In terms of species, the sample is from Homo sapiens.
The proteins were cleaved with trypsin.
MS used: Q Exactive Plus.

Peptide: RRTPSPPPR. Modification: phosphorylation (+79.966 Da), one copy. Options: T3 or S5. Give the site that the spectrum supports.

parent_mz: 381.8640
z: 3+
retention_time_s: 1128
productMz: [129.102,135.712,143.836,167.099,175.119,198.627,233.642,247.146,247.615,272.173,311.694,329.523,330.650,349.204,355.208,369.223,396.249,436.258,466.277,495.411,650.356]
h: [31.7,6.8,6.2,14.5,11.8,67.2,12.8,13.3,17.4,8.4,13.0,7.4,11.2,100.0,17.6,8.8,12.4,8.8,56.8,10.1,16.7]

The ion evidence from b3++ at 247.615 and y6 at 650.356 matches a modified T3 and not a modification on S5. The modification resides on T3; written in full, RRT[Phospho]PSPPPR.

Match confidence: near certain, 98%
Fragment assignments: 175.119 y1; 198.627 b3-H3PO4++; 233.642 y4++; 247.615 b3++; 272.173 y2; 330.650 b5-H2O++; 349.204 precursor-H3PO4+++; 369.223 y3; 396.249 b3-H3PO4; 466.277 y4; 650.356 y6